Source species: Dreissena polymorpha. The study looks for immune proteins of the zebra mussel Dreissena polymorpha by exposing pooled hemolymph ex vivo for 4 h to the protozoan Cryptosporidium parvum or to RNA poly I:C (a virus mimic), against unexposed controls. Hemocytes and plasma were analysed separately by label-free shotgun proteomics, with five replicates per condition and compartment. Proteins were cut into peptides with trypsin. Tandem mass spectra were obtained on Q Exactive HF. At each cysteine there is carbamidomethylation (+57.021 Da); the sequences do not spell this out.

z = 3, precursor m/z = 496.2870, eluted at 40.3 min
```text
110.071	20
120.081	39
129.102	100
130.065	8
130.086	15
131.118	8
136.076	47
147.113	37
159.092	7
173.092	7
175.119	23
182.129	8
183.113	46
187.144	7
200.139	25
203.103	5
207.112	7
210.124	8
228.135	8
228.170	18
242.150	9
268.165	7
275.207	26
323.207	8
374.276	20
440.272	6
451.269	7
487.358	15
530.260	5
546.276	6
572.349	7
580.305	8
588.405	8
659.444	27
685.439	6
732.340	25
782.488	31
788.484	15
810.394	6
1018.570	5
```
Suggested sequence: QVLQETEATIVKK (99%)
Modified residues: none
Formula: C65H115N17O22
Mass error: -0.7 ppm
Bonds covered: 9 of 12
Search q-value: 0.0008
Precursor neutral mass: 1485.839 Da
Interpreted peaks: y_1-H2O (129.102), y_1-NH3 (130.086), y_1 (147.113), a_2 (200.139), b_2-H2O (210.124), b_2 (228.135), y_2 (275.207), b_3-H2O (323.207), y_3 (374.276), b_4-H2O (451.269), y_4 (487.358), b_5-H2O (580.305), y_5 (588.405), y_6 (659.444), y_7 (788.484), b_7-H2O (810.394), y_9 (1018.570)